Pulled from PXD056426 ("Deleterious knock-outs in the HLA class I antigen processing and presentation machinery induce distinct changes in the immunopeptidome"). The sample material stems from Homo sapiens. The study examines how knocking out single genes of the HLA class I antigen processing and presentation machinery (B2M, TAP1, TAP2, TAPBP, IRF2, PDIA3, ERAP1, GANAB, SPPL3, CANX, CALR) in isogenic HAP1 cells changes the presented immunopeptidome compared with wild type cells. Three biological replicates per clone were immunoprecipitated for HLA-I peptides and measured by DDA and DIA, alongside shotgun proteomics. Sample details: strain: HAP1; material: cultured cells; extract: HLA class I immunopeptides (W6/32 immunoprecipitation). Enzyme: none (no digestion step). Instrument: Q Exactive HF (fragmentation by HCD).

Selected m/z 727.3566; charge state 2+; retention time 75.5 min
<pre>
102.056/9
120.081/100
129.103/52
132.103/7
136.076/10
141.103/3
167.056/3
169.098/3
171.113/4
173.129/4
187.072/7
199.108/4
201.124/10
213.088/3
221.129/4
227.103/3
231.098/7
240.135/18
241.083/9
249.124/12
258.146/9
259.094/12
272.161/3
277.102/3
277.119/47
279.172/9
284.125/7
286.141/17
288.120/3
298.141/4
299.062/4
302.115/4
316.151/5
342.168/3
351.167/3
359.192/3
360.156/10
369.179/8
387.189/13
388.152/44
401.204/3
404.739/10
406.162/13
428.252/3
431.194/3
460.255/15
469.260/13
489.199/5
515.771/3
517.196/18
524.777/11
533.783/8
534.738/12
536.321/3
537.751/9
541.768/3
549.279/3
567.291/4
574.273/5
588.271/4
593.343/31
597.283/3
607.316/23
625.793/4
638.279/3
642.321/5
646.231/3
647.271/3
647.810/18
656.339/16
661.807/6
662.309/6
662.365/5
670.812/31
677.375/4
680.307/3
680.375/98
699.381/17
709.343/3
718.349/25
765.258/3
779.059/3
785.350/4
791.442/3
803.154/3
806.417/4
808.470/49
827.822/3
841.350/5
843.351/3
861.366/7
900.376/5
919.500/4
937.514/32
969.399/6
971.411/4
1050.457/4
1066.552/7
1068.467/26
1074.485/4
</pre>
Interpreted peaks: 132.103 y1 +L; 279.172 y2 +F; 536.321 y4 +RT; 593.343 y5 +G; 680.375 y6 +S; 808.470 y7 +K; 404.739 y7 2+; 937.514 y8 +E; 469.260 y8 2+; 1066.552 y9 +E; 533.783 y9 2+; 607.316 y10 2+ +F; 241.083 b2 +(pyro)-QE; 388.152 b3 +F; 517.196 b4 +E; 861.366 b7 +EKS; 1074.485 b9 +GR; 537.751 b9 2+; 588.271 b10 2+ +T; 661.807 b11 2+ +F; 662.365 y6-H2O; 791.442 y7-NH3; 919.500 y8-H2O; 460.255 y8-H2O 2+; 524.777 y9-H2O 2+; 843.351 b7-H2O; 900.376 b8-H2O; 213.088 a2; 360.156 a3; 489.199 a4; 718.349 precursor-H2O 2+; 221.129 TF-CO internal; 231.098 EE-CO internal; 240.135 EK-H2O internal; 249.124 TF internal; 258.146 EK internal; 259.094 EE internal; 277.119 EF internal; 369.179 EEK-H2O internal; 387.189 EEK internal; 406.162 EFE internal; 102.056 imm E; 120.081 imm F; 662.309 b11 2+ isotope
First choice: (pyro)-QEFEEKSGRTFL, probability 0.99
Modifications: cyclisation to pyroglutamate on the N-terminus
Chemical formula: C65H96N16O22
Theoretical neutral mass: 1452.6885 Da
Error: +7.0 ppm
Species: Homo sapiens
Precursor neutral mass: 1452.699 Da
Order taken from the database: Q1-E2